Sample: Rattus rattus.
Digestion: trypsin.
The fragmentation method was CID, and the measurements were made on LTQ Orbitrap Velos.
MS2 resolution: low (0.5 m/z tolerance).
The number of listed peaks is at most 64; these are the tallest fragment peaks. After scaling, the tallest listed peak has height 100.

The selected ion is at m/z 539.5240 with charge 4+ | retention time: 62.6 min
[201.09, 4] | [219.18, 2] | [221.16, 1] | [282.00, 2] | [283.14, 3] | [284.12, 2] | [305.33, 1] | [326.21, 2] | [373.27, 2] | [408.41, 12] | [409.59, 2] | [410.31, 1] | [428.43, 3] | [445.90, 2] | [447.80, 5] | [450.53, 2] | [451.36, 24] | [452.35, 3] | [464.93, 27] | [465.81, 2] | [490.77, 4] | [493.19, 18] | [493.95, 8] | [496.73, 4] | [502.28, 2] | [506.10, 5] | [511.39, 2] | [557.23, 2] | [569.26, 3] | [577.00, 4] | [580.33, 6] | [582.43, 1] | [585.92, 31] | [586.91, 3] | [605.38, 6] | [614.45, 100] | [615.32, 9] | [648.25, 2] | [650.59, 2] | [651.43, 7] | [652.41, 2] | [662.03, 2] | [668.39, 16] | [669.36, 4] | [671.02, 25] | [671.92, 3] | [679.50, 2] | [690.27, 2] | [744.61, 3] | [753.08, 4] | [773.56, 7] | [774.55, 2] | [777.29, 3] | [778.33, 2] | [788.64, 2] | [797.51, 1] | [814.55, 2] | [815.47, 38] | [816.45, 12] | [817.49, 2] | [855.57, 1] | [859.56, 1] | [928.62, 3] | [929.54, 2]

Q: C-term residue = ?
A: It is lysine (K).

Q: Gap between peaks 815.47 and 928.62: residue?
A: The observed gap, 113.15, agrees with the residue mass of leucine or isoleucine (L/I), 113.08.

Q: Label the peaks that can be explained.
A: 451.36 y1, 580.33 y2, 651.43 y3, 326.21 y3(2+), 585.92 y8(2+), 614.45 y9(2+), 671.02 y10(2+), 668.39 b3, 815.47 b4, 408.41 b4(2+), 928.62 b5, 464.93 b5(2+), 753.08 b11(2+), 452.35 y1 isotope, 652.41 y3 isotope, 669.36 b3 isotope, 816.45 b4 isotope, 929.54 b5 isotope

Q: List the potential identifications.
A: {"[iTRAQ8plex]-TDFFIGGEEGM[Oxidation]AEK[iTRAQ8plex]": "99%"}

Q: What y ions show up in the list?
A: y1, y2, y3, y8, y9 and y10.